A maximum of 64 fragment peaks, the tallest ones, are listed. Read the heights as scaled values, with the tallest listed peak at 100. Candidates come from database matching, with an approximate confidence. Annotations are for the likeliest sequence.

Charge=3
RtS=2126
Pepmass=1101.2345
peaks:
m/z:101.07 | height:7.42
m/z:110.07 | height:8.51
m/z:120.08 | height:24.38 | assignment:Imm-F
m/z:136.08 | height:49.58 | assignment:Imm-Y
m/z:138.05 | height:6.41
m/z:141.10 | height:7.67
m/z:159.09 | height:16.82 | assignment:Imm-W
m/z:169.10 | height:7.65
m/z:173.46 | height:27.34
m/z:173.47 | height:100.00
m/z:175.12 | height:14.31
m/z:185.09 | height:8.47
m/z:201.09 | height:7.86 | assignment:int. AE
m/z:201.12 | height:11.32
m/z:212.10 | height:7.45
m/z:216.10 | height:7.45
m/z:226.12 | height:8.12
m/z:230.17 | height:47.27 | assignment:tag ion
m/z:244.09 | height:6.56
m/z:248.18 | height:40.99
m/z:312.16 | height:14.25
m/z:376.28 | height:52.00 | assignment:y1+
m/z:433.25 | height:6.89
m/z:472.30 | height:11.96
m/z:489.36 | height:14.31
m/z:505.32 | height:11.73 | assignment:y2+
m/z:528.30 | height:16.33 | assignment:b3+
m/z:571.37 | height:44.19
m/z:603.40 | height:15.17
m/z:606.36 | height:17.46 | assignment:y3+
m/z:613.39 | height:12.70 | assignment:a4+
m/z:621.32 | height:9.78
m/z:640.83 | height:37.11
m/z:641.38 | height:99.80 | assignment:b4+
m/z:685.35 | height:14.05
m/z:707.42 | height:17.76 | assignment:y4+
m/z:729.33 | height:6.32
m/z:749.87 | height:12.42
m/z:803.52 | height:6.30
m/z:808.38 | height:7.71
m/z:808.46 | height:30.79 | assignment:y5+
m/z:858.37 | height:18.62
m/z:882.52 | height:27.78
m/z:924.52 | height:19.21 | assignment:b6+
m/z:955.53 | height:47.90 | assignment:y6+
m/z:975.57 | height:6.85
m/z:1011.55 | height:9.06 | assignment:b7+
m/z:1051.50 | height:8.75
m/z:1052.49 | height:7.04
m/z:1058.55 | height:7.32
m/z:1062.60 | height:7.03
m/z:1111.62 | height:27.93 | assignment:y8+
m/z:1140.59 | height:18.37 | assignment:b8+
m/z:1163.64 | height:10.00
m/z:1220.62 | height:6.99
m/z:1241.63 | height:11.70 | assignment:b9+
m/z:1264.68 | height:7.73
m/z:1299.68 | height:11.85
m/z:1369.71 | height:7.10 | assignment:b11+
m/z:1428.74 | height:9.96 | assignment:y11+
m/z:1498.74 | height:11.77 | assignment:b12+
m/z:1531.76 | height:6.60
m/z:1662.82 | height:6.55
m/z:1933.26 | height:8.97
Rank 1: [TMT6plex]-PSNIPWSETGAEYIVESTGVFTTTEK[TMT6plex]
Confidence in the match: 99%
Mods: a TMT 6/10/11-plex tag on the N-terminus and a TMT 6/10/11-plex tag on K26
Formula: C143[13C]8H231N31[15N]2O49
Precursor mass error: +0.3 ppm
Share of listed intensity explained: 48%
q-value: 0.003
Protein: Glyceraldehyde-3-phosphate dehydrogenase (CTHT_0004880, G0RXZ8)
Residues: 81-106
Observed mass: 3300.682 Da
Specificity: one end was not made by the enzyme
Order not fixed by the main ion series: P1-N3, P5-W6, G10-A11, Y13-V15, E16-T18, G19-V20

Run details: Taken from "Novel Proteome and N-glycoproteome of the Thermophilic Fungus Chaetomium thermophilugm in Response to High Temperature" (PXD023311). The sample originates from Thermochaetoides thermophila. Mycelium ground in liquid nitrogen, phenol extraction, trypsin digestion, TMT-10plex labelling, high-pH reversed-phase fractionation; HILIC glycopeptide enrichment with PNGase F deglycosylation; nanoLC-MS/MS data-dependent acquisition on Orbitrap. Sample details: strain: CGMCC 3.17990; material: mycelium; medium: CCM medium; time: 3 days growth; temperature: 30, 50 and 55 °C mixed in one TMT set; fraction: 3. The peptides come from proteins digested with trypsin. For these measurements the instrument was Q Exactive Plus and fragmentation was done by HCD.